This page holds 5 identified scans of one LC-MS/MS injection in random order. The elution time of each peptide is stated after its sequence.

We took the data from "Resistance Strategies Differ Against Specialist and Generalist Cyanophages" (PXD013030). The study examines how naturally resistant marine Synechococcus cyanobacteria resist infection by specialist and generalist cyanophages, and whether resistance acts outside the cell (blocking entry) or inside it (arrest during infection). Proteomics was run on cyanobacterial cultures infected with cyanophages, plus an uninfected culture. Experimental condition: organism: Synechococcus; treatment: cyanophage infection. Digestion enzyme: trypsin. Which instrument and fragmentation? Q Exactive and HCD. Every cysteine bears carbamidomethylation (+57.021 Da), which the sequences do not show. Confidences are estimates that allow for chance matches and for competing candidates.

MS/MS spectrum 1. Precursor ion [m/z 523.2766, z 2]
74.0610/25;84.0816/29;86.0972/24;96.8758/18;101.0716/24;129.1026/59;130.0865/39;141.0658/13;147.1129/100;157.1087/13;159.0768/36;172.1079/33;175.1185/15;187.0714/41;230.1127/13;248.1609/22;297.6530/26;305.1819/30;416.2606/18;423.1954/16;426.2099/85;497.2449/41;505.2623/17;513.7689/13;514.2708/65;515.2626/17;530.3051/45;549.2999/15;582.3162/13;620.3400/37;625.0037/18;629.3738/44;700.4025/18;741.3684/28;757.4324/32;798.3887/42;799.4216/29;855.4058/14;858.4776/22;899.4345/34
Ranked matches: {"RGPDAPFGTK": "almost certain"}
Peak identities:
* 74.0610 = T immonium
* 84.0816 = K-NH3 immonium
* 129.1026 = y1-H2O
* 130.0865 = y1-NH3
* 141.0658 = internal GT-H2O
* 147.1129 = y1
* 159.0768 = internal GT
* 248.1609 = y2
* 297.6530 = b6 2+
* 305.1819 = y3
* 426.2099 = b4
* 497.2449 = b5
* 514.2708 = prec-H2O 2+
* 549.2999 = y5
* 620.3400 = y6
* 741.3684 = b7
* 798.3887 = b8
* 899.4345 = b9
Probably mixed in: GETGAVNAAVR (2+, m/z 522.78): y1 175.1185, b2 187.0714, y4 416.2606, y5 530.3051, y6 629.3738, y8 757.4324, y9 858.4776
RT (min): 61.2

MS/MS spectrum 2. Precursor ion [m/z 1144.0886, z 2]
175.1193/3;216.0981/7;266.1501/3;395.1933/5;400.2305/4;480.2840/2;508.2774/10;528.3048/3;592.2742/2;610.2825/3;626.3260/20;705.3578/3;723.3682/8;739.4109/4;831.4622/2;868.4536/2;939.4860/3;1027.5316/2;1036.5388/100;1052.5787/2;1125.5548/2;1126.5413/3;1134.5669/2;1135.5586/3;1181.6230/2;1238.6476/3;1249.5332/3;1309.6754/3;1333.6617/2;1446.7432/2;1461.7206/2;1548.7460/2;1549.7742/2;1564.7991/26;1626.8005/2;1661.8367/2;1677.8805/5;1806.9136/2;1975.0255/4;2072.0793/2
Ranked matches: {"SQPPAELPSAQELAEIPEGPAR": "almost certain"}
Peak identities:
* 175.1193 = y1
* 216.0981 = b2
* 266.1501 = internal PPA
* 395.1933 = internal PPAE
* 400.2305 = y4
* 508.2774 = internal PPAEL
* 592.2742 = b6-H2O
* 610.2825 = b6
* 626.3260 = y6
* 705.3578 = b7-H2O
* 723.3682 = b7
* 739.4109 = y7
* 868.4536 = y8
* 939.4860 = y9
* 1027.5316 = y20-H2O 2+
* 1036.5388 = y20 2+
* 1052.5787 = y10
* 1181.6230 = y11
* 1309.6754 = y12
* 1548.7460 = b15
* 1564.7991 = y15
* 1661.8367 = b16
* 1677.8805 = y16
* 1806.9136 = y17
* 1975.0255 = y19
* 2072.0793 = y20
RT (min): 173.7

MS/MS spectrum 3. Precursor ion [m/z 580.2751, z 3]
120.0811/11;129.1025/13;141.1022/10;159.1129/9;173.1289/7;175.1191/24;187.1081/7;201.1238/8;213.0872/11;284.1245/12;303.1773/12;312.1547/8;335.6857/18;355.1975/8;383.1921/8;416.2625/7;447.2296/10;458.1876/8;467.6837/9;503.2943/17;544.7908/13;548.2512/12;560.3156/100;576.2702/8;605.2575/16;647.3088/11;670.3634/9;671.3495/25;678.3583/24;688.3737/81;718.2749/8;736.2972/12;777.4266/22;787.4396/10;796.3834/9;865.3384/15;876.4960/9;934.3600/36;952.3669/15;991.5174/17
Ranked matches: {"FPSASDMESVQGSIQR": "almost certain"}
Peak identities:
* 120.0811 = F immonium
* 159.1129 = internal SV-CO
* 173.1289 = internal SI-CO
* 175.1191 = y1
* 187.1081 = internal SV
* 201.1238 = internal SI
* 303.1773 = y2
* 335.6857 = y6-H2O 2+
* 416.2625 = y3
* 458.1876 = internal PSASD
* 503.2943 = y4
* 560.3156 = y5
* 605.2575 = b6
* 670.3634 = y6-H2O
* 671.3495 = y6-NH3
* 688.3737 = y6
* 736.2972 = b7
* 787.4396 = y7
* 865.3384 = b8
* 934.3600 = b9-H2O
* 952.3669 = b9
RT (min): 146.4

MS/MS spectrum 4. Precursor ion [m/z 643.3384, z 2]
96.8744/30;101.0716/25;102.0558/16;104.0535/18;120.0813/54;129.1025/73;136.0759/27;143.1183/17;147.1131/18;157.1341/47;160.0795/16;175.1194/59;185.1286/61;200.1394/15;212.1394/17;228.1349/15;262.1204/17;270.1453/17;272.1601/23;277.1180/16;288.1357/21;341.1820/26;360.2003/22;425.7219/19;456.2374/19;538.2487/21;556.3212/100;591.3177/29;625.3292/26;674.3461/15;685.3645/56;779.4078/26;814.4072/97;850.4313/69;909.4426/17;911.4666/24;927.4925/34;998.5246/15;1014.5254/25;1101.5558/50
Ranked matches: {"LASSLEEPVGQR": "highly likely"}
Peak identities:
* 101.0716 = Q immonium
* 102.0558 = E immonium
* 157.1341 = a2
* 175.1194 = y1
* 185.1286 = b2
* 272.1601 = b3
* 341.1820 = b4-H2O
* 360.2003 = y3
* 556.3212 = y5
* 685.3645 = y6
* 814.4072 = y7
* 927.4925 = y8
* 1014.5254 = y9
* 1101.5558 = y10
RT (min): 93.2

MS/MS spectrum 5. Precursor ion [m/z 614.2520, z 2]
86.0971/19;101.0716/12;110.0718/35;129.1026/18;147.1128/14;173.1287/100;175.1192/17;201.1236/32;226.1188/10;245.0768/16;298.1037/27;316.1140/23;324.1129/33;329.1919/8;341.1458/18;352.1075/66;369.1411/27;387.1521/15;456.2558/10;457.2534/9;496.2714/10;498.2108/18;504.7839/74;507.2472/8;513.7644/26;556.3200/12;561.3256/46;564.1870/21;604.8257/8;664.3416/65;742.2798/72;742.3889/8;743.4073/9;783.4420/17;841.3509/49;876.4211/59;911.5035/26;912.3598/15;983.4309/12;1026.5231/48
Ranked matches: {"EDAAVEDYCR": "almost certain"}
Peak identities:
* 175.1192 = y1
* 245.0768 = b2
* 298.1037 = b3-H2O
* 316.1140 = b3
* 369.1411 = b4-H2O
* 387.1521 = b4
* 498.2108 = y3
* 742.2798 = y5
* 841.3509 = y6
* 983.4309 = y8
RT (min): 75.5